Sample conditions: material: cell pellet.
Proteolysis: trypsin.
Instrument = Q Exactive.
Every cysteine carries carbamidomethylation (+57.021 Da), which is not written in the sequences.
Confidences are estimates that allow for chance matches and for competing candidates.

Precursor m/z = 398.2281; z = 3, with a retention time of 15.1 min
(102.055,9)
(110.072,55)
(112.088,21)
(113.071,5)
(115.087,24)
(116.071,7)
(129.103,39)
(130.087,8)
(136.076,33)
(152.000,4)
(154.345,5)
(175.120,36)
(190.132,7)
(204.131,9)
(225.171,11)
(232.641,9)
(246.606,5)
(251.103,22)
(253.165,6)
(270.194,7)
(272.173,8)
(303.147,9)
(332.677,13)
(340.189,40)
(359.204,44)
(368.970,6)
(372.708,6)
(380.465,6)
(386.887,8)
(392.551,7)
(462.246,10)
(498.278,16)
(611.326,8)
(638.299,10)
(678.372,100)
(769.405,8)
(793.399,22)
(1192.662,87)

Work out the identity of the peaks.
m/z 175.120: y1
m/z 272.173: y2
m/z 462.246: y8^2
m/z 270.194: b2
m/z 204.131: b3^2
m/z 232.641: b4^2
m/z 611.326: y5-NH3
m/z 769.405: y7-NH3
m/z 253.165: b2-NH3
m/z 392.551: precursor-NH3^3
m/z 102.055: immonium E
m/z 110.072: immonium H
m/z 112.088: immonium R-NH3

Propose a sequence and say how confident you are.
RIHGTAERPR (confidence 0.99)

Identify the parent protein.
Large ribosomal subunit protein uL18 (rplR, A0A0B7H2R4, Treponema phagedenis), residues 22 to 31.

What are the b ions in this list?
b2, b3 and b4.